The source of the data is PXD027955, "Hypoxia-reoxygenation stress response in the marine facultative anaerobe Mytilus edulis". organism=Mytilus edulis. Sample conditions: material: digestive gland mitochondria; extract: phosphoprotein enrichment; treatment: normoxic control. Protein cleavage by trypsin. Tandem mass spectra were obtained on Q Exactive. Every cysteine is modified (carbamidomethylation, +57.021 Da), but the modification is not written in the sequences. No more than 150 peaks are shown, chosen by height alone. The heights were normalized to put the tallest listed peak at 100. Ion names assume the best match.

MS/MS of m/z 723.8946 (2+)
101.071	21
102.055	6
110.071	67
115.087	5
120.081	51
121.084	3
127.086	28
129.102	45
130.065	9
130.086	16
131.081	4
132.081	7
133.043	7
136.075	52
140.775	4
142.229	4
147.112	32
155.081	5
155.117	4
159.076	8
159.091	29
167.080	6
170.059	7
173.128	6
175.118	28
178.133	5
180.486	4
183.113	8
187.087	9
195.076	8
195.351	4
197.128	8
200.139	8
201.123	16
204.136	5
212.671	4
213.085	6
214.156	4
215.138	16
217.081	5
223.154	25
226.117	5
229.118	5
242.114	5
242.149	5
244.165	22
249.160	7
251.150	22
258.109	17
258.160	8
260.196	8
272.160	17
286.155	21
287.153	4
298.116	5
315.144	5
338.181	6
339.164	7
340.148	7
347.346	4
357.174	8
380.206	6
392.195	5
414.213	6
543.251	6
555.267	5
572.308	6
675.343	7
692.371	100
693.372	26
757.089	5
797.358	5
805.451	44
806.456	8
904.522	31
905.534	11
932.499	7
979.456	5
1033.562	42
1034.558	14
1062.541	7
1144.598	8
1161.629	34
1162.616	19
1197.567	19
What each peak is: 175.12 (y1) | 338.18 (y2) | 692.37 (y6) | 805.45 (y7) | 904.52 (y8) | 1033.56 (y9) | 1161.63 (y10) | 286.16 (b2) | 414.21 (b3) | 543.25 (b4) | 675.34 (y6-NH3) | 1144.60 (y10-NH3) | 572.31 (y10-H2O++) | 258.16 (a2) | 242.11 (internal PGS) | 339.16 (internal QEV-H2O) | 357.17 (internal QEV) | 101.07 (immonium Q) | 102.06 (immonium E) | 136.08 (immonium Y) | 159.09 (immonium W) | 693.37 (y6 iso1) | 806.46 (y7 iso1) | 1034.56 (y9 iso1)
Best hit: VWQEVLPGSIYR
Probability correct: 90%
Calculated mass: 1445.7667 Da | Explained intensity: 44% | Backbone bonds with an ion: 7 of 11 | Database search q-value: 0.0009 | Protein match: ZW10 (MEDL_68820, A0A8S3VM84) | Neutral mass: 1445.775 Da | Order taken from the database: V1-W2, P7-I10